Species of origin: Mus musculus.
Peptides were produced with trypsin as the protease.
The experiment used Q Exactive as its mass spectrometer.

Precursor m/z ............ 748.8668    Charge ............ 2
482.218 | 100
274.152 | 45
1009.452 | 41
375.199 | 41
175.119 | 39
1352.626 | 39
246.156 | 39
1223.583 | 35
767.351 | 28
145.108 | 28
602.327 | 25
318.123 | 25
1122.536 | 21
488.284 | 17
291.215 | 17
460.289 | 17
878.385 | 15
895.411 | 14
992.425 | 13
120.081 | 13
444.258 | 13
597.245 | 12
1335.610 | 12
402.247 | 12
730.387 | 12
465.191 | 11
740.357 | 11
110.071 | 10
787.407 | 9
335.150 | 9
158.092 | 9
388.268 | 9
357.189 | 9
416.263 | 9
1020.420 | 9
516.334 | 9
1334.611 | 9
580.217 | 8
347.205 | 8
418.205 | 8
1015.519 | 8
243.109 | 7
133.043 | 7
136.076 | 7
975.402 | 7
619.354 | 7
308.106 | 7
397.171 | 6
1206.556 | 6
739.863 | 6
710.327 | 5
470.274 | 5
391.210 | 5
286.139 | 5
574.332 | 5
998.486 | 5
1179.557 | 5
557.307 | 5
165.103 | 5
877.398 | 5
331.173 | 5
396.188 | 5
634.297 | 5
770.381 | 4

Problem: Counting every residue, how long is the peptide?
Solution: 11 amino acid residues.

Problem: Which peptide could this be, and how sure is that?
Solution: {"(+144.10)-ETLNQGLDFC(+57.02)R": "firm, 99%"}

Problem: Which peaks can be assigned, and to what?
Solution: Imm-F = 120.081, Imm-C(cam) = 133.043, intact tag = 145.108, y1-NH3 = 158.092, y1 = 175.119, int NQ = 243.109, a1 = 246.156, b1 = 274.152, int GLD = 286.139, int FC(+57.02) = 308.106, y2-NH3 = 318.123, y2 = 335.150, a2 = 347.205, b2-H2O = 357.189, b2 = 375.199, a3 = 460.289, y3-NH3 = 465.191, b3-H2O = 470.274, y3 = 482.218, b3 = 488.284, a4 = 574.332, y4-NH3 = 580.217, y4 = 597.245, b4 = 602.327, y5 = 710.327, b5 = 730.387, precursor-H2O 2+ = 739.863, precursor-NH3 2+ = 740.357, y6 = 767.351, b6-NH3 = 770.381, b6 = 787.407, y7-H2O = 877.398, y7-NH3 = 878.385, y7 = 895.411, y8-NH3 = 992.425, b8-NH3 = 998.486, y8 = 1009.452, b8 = 1015.519, y9 = 1122.536, y10-NH3 = 1206.556, y10 = 1223.583

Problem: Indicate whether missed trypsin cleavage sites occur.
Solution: It has none.

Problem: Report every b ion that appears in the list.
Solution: b1, b2, b3, b4, b5, b6 and b8.

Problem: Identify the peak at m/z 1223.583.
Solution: The ion y10 accounts for m/z 1223.583: the last 10 residues (TLNQGLDFCR), charge 1+.